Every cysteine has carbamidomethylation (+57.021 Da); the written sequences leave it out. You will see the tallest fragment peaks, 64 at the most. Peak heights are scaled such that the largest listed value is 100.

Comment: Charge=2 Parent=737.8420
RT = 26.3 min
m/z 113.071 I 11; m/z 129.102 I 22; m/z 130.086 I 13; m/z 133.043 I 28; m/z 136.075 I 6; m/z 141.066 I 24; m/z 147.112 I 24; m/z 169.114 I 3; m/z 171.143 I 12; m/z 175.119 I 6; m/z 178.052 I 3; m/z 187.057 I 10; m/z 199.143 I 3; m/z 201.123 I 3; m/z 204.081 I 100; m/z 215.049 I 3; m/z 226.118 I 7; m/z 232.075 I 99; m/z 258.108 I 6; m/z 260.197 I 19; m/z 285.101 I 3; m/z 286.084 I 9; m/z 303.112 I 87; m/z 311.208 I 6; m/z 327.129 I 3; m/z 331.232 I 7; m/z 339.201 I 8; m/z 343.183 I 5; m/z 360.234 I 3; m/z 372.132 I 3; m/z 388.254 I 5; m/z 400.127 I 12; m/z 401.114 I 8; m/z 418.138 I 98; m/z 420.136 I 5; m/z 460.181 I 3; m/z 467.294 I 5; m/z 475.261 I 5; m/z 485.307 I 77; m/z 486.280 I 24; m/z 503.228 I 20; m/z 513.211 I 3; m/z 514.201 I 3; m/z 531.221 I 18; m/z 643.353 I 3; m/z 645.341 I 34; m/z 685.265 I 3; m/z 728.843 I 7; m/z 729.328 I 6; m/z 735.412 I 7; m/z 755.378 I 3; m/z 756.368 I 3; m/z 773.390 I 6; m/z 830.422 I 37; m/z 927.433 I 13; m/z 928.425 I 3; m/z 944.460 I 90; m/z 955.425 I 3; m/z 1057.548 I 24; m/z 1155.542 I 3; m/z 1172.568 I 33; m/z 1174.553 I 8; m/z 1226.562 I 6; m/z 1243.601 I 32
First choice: CAADINGQCPGALK (confidence 0.99)
PTMs: only the fixed ones
Matched intensity: 83%
Residues the ladder does not order: C1-A2
Fragment matches: y1 147.11, y2 260.20, y3 331.23, y4 388.25, y5 485.31, y6 645.34, y7 773.39, y8 830.42, y9 944.46, y10 1057.55, y11 1172.57, y12 1243.60, b2 232.08, b3 303.11, b4 418.14, b5 531.22, y1-H2O 129.10, y1-NH3 130.09, y7-NH3 756.37, y9-NH3 927.43, y11-NH3 1155.54, b3-H2O 285.10, b4-H2O 400.13, b5-H2O 513.21, b7-NH3 685.27, a1 133.04, a2 204.08, a5 503.23, p-H2O++ 728.84, p-NH3++ 729.33, internal PGA 226.12, internal AAD 258.11, internal PGAL 339.20

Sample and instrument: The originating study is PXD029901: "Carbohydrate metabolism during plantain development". The sample is from Musa AAB Group. Sample details: material: fruit pulp; extract: phenol extraction, ammonium acetate precipitation, tryptic digest. Protease used: trypsin. The instrument in this experiment was Q Exactive.